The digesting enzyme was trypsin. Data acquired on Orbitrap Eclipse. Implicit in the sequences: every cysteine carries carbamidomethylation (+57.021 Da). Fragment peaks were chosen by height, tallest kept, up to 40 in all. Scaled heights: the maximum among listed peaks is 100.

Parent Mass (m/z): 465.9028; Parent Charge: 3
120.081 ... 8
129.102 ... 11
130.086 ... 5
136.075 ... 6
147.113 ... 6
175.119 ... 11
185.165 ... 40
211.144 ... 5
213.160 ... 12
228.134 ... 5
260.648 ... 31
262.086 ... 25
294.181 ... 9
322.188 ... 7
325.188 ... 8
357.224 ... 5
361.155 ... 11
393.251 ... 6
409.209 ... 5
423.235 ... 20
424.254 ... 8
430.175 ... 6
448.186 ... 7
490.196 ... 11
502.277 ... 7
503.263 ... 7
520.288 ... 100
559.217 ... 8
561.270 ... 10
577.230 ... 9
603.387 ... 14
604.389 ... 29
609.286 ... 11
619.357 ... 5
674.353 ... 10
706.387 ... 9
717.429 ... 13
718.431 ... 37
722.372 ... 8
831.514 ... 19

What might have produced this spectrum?
NM[Oxidation]VESLSVPTFR
Certainty: 99%

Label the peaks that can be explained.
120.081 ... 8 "imm. F"
129.102 ... 11 "?"
130.086 ... 5 "?"
136.075 ... 6 "?"
147.113 ... 6 "?"
175.119 ... 11 "y_1"
185.165 ... 40 "?"
211.144 ... 5 "?"
213.160 ... 12 "?"
228.134 ... 5 "?"
260.648 ... 31 "y_4^2+"
262.086 ... 25 "b_2"
294.181 ... 9 "?"
322.188 ... 7 "y_2"
325.188 ... 8 "?"
357.224 ... 5 "?"
361.155 ... 11 "b_3"
393.251 ... 6 "?"
409.209 ... 5 "?"
423.235 ... 20 "y_3"
424.254 ... 8 "?"
430.175 ... 6 "?"
448.186 ... 7 "?"
490.196 ... 11 "b_4"
502.277 ... 7 "y_4-H2O"
503.263 ... 7 "y_4-NH3"
520.288 ... 100 "y_4"
559.217 ... 8 "b_5-H2O"
561.270 ... 10 "?"
577.230 ... 9 "b_5"
603.387 ... 14 "?"
604.389 ... 29 "?"
609.286 ... 11 "?"
619.357 ... 5 "y_5"
674.353 ... 10 "?"
706.387 ... 9 "y_6"
717.429 ... 13 "?"
718.431 ... 37 "?"
722.372 ... 8 "?"
831.514 ... 19 "?"
Looks chimeric with: VLNPLVFK (2+, m/z 465.29): y_1 = 147.113, b_2 = 213.160, y_2 = 294.181, y_3 = 393.251, b_4 = 424.254, y_5 = 603.387, y_6 = 717.429